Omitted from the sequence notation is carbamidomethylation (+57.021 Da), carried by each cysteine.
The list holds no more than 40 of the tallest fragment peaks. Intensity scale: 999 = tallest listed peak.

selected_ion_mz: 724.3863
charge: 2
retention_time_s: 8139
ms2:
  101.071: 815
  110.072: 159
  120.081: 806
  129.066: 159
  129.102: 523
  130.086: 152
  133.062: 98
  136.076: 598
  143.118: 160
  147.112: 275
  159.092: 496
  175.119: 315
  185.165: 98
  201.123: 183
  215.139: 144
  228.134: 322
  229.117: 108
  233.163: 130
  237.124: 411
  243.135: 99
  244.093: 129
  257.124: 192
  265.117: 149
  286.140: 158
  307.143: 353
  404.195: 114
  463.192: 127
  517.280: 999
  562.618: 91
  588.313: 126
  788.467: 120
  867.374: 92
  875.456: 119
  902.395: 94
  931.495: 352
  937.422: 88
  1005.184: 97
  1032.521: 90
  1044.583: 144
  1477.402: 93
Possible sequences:
1. GAQFLTELAPLCK 99%
Modifications: only the fixed ones
Chemical formula: C65H106N16O19S
Monoisotopic mass: 1446.7541 Da
Mass error: +2.7 ppm
Matched intensity: 54%
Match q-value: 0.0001
Protein's organism: Homo sapiens
Observed mass: 1446.758 Da
Residues whose order the peaks leave open: G1-A2, T6-L8, P10-L11
Assigned peaks: 101.071 = a2, 120.081 = imm F, 129.066 = b2, 129.102 = y1-H2O, 130.086 = y1-NH3, 147.112 = y1, 215.139 = int(LT), 243.135 = int(EL), 257.124 = b3, 307.143 = y2, 404.195 = b4, 517.280 = b5, 588.313 = y5, 931.495 = b9, 1044.583 = y9

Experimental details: The sample comes from Homo sapiens. Sample details: material: tumor tissue; clinical group: adamantinomatous craniopharyngioma. Digest: trypsin. Fragmentation by HCD; spectra measured on Q Exactive Plus.